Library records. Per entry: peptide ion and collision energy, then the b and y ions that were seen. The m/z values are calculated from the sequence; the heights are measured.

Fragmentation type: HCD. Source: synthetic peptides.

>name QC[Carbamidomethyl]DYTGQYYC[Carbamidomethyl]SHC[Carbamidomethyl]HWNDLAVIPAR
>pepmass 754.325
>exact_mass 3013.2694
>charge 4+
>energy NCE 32
m/e | RA | Ion
--- | --- | ---
172.108 | 4 | y(3)++
175.119 | 20 | y(1)
228.650 | 3 | y(4)++
246.156 | 1 | y(2)
289.096 | 9 | b(2)
343.209 | 86 | y(3)
404.123 | 4 | b(3)
456.293 | 50 | y(4)
555.361 | 78 | y(5)
567.187 | 3 | b(4)
626.398 | 100 | y(6)
646.349 | 3 | y(11)++
668.234 | 3 | b(5)
721.328 | 4 | y(17)+++
725.256 | 3 | b(6)
726.364 | 5 | y(12)++
739.482 | 35 | y(7)
759.272 | 6 | b(17)+++
783.021 | 10 | y(19)+++
794.894 | 9 | y(13)++
816.704 | 12 | y(20)+++
838.410 | 12 | y(14)++
853.315 | 8 | b(7)
854.509 | 23 | y(8)
909.401 | 3 | y(22)+++
918.425 | 25 | y(15)++
947.393 | 4 | b(23)+++
968.552 | 26 | y(9)
999.957 | 30 | y(16)++
1016.378 | 2 | b(8)
1081.488 | 21 | y(17)++
1145.518 | 2 | y(18)++
1154.632 | 12 | y(10)
1174.028 | 10 | y(19)++
1179.441 | 2 | b(9)
1224.552 | 5 | y(20)++
1291.691 | 7 | y(11)
1451.721 | 3 | y(12)
$$$$

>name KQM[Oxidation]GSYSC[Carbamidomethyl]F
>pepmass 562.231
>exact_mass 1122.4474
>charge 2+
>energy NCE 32
m/e | RA | Ion
--- | --- | ---
166.086 | 100 | y(1)
257.161 | 6 | b(2)
326.117 | 78 | y(2)
399.676 | 19 | b(7)++
404.196 | 10 | b(3)
413.149 | 12 | y(3)
461.218 | 5 | b(4)
548.250 | 31 | b(5)
711.313 | 66 | b(6)
798.345 | 60 | b(7)
958.376 | 37 | b(8)
$$$$

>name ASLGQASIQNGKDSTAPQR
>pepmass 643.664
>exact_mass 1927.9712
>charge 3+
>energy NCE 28
m/e | RA | Ion
--- | --- | ---
159.076 | 6 | b(2)
175.119 | 3 | y(1)
200.619 | 1 | y(3)++
272.160 | 2 | b(3)
329.182 | 5 | b(4)
400.230 | 10 | y(3)
457.241 | 4 | b(5)
471.267 | 4 | y(4)
480.249 | 2 | y(9)++
528.278 | 7 | b(6)
537.270 | 5 | y(10)++
572.315 | 3 | y(5)
601.300 | 9 | y(11)++
657.842 | 11 | y(12)++
659.347 | 6 | y(6)
701.358 | 40 | y(13)++
736.876 | 66 | y(14)++
774.374 | 8 | y(7)
800.906 | 20 | y(15)++
829.416 | 100 | y(16)++
877.937 | 1 | b(18)++
885.958 | 16 | y(17)++
902.469 | 1 | y(8)
929.474 | 3 | y(18)++
959.490 | 4 | y(9)
1073.533 | 6 | y(10)
1201.592 | 3 | y(11)
$$$$

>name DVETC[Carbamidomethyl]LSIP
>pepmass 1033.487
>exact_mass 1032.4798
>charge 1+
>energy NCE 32
m/e | RA | Ion
--- | --- | ---
116.071 | 15 | y(1)
215.103 | 69 | b(2)
344.145 | 100 | b(3)
445.193 | 87 | b(4)
605.224 | 63 | b(5)
718.308 | 29 | b(6)
805.340 | 19 | b(7)
$$$$

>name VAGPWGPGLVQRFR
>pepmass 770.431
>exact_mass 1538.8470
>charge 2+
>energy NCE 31
m/e | RA | Ion
--- | --- | ---
171.113 | 6 | b(2)
175.119 | 84 | y(1)
228.134 | 8 | b(3)
322.187 | 20 | y(2)
486.791 | 11 | y(8)++
511.266 | 6 | b(5)
515.301 | 10 | y(9)++
568.288 | 24 | b(6)
606.347 | 6 | y(4)
656.867 | 61 | y(11)++
685.378 | 100 | y(12)++
720.897 | 36 | y(13)++
972.574 | 28 | y(8)
1029.595 | 30 | y(9)
1218.674 | 7 | b(12)
1365.743 | 10 | b(13)
$$$$